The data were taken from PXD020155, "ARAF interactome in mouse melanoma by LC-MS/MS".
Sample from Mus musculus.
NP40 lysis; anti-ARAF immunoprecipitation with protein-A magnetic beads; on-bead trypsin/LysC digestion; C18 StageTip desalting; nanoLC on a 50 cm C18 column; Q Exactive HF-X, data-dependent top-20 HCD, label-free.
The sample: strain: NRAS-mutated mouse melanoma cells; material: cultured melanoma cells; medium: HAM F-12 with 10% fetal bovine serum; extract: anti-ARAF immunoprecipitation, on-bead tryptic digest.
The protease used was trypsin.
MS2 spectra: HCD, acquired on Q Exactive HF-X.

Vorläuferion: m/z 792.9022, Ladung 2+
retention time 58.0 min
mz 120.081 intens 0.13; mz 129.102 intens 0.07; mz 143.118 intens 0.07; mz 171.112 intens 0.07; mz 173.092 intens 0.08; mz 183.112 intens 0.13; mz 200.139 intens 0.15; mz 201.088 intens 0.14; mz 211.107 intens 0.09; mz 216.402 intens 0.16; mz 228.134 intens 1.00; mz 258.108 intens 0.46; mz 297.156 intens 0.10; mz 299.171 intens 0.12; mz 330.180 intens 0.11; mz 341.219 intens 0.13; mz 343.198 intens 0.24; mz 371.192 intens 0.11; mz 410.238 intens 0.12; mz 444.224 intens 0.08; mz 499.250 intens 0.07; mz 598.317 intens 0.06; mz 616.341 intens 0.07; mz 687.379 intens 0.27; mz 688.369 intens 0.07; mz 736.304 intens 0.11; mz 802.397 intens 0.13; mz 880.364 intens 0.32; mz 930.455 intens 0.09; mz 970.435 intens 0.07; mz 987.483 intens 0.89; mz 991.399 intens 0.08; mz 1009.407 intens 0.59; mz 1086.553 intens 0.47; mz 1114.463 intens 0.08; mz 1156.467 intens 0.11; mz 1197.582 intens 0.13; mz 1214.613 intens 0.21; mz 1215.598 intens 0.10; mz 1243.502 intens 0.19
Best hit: AEGLQVGQDARVLGGD
Estimated confidence: 0.99
Theoretical neutral mass: 1583.7903 Da
Intensity explained: 65%
Bond coverage: 9 of 15
Order not fixed by the main ion series: A1-E2, R11-D16
Ion assignments:
mz 120.081 intens 0.13 = n/a; mz 129.102 intens 0.07 = n/a; mz 143.118 intens 0.07 = int(GL-CO); mz 171.112 intens 0.07 = int(GL); mz 173.092 intens 0.08 = a2; mz 183.112 intens 0.13 = n/a; mz 200.139 intens 0.15 = int(QV-CO); mz 201.088 intens 0.14 = b2; mz 211.107 intens 0.09 = n/a; mz 216.402 intens 0.16 = n/a; mz 228.134 intens 1.00 = int(QV); mz 258.108 intens 0.46 = b3; mz 297.156 intens 0.10 = n/a; mz 299.171 intens 0.12 = int(GLQ); mz 330.180 intens 0.11 = n/a; mz 341.219 intens 0.13 = int(LQV); mz 343.198 intens 0.24 = a4; mz 371.192 intens 0.11 = b4; mz 410.238 intens 0.12 = n/a; mz 444.224 intens 0.08 = n/a; mz 499.250 intens 0.07 = b5; mz 598.317 intens 0.06 = b6; mz 616.341 intens 0.07 = y6; mz 687.379 intens 0.27 = y7; mz 688.369 intens 0.07 = n/a; mz 736.304 intens 0.11 = n/a; mz 802.397 intens 0.13 = y8; mz 880.364 intens 0.32 = n/a; mz 930.455 intens 0.09 = y9; mz 970.435 intens 0.07 = n/a; mz 987.483 intens 0.89 = y10; mz 991.399 intens 0.08 = n/a; mz 1009.407 intens 0.59 = n/a; mz 1086.553 intens 0.47 = y11; mz 1114.463 intens 0.08 = n/a; mz 1156.467 intens 0.11 = n/a; mz 1197.582 intens 0.13 = y12-NH3; mz 1214.613 intens 0.21 = y12; mz 1215.598 intens 0.10 = n/a; mz 1243.502 intens 0.19 = n/a